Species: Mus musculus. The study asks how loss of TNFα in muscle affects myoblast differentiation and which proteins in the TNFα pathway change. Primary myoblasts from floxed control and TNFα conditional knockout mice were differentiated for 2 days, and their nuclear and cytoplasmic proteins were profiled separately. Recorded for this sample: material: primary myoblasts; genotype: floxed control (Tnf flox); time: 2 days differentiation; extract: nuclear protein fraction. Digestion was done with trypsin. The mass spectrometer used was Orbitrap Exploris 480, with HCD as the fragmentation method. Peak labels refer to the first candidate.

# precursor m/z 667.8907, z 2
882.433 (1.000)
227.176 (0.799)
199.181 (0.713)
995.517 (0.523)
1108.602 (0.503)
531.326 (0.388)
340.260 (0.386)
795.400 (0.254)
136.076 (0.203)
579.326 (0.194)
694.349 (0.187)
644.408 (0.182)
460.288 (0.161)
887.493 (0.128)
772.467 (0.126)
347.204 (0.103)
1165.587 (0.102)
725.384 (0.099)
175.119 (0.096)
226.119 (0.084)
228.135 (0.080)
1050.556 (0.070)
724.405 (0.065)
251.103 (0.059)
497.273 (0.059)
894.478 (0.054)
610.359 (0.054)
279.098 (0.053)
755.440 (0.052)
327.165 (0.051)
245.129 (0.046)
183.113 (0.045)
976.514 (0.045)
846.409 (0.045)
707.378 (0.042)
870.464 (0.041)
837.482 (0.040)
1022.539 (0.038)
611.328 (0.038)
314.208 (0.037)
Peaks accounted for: y1 +R (175.119); y5 (579.326); y6 +N[Deamidated] (694.349); y7 +T (795.400); y8 +S (882.433); y9 +I (995.517); y10 +L (1108.602); b2 +LI (227.176); b3 +L (340.260); a2 (199.181); internal LIS (314.208)
Ranked matches:
* LILISTN[Deamidated]GSFIR (prob. 99%)
Elemental formula: C61H103N15O18
Cleavages seen: 7 of 11
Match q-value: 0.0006
From protein: WD repeat-containing protein 82 (Wdr82, Q8BFQ4)
Protein positions: 208-219
Observed mass: 1333.767 Da
Residues whose order the peaks leave open: G8-I11